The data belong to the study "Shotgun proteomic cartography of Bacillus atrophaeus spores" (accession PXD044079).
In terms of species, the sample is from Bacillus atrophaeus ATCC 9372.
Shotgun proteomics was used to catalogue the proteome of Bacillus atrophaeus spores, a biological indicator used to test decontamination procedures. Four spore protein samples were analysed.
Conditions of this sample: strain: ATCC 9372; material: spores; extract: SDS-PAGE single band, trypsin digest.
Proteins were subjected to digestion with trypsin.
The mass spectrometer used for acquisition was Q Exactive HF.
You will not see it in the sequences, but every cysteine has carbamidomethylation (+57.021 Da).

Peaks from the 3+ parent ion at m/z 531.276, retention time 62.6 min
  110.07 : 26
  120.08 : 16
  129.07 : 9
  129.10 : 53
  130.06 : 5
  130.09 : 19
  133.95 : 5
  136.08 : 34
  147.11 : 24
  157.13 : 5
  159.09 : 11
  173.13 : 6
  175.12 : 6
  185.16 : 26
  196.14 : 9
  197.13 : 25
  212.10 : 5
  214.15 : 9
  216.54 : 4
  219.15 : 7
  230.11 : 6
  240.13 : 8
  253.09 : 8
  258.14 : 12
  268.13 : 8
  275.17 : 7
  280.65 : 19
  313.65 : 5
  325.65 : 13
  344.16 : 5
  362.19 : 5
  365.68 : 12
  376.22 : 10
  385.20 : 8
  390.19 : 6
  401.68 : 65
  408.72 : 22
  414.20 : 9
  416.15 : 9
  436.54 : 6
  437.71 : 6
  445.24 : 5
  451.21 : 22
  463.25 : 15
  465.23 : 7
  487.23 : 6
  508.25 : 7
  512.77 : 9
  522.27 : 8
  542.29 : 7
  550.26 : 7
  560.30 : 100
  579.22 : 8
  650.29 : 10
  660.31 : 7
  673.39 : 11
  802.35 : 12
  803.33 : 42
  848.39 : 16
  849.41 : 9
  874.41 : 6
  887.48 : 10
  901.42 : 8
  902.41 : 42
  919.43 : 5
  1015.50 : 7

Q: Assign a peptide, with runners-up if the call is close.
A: QLYYHDVLPSTQK [near certain, 99%]

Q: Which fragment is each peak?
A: 560.30: y5, 401.68: b6-H2O++, 129.10: y1-H2O, 902.41: b7-NH3, 803.33: b6-NH3, 136.08: immonium Y, 110.07: immonium H, 147.11: y1, 451.21: b7-H2O++, 280.65: y5++, 130.09: y1-NH3, 463.25: y4, 802.35: b6-H2O, 258.14: y2-NH3, 673.39: y6, 376.22: y3, 887.48: y8, 214.15: a2, 416.15: int YHD, 512.77: y9++, 414.20: int PSTQ, 253.09: int HD, 579.22: int YYHD, 901.42: b7-H2O, 550.26: b4-H2O, 508.25: b8-NH3++, 542.29: y5-H2O, 1015.50: b8-NH3, 275.17: y2, 230.11: int TQ, 344.16: b5-H2O++, 212.10: int TQ-H2O, 445.24: y4-H2O, 919.43: b7